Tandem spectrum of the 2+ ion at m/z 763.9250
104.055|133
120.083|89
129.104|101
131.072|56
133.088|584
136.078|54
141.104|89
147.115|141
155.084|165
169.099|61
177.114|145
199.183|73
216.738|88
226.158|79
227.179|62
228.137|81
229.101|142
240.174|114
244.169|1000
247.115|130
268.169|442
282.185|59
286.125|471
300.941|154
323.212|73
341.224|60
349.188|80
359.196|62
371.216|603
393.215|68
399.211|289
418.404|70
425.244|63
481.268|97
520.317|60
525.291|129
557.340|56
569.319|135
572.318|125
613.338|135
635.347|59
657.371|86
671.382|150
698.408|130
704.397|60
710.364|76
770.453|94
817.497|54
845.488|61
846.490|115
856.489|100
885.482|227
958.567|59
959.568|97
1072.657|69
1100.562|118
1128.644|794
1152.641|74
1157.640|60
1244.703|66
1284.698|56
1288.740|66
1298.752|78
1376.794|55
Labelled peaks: y1 +K = 147.115, y2 +P = 244.169, y3 +D = 359.196, y5 +VV = 557.340, y7 +LF = 817.497, y10 +PDV = 1128.644, y12 +GL = 1298.752, y13 2+ +P = 698.408, b2 +MP = 229.101, b3 +G = 286.125, b4 +L = 399.211, b7 +PDV = 710.364, y1-H2O = 129.104, y2-H2O = 226.158, a4 = 371.216, PGL internal = 268.169, LPDV internal = 425.244, PDVLF internal = 572.318, PDVLFV internal = 671.382, M immonium = 104.055, F immonium = 120.083
Top hit: MPGLPDVLFVVDPK
Est. probability: 99%
Mods: none; Theoretical neutral mass: 1525.8214 Da; Error: +9.2 ppm; Share of listed intensity explained: 54%; Bond coverage: 9 of 13

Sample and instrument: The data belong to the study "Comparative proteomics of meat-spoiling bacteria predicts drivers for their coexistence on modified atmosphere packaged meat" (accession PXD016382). Recorded for this sample: material: bacterial cells; medium: meat simulation medium; time: exponential growth phase. Protease used: trypsin. Fragment spectra were generated by HCD and measured on Q Exactive HF-X.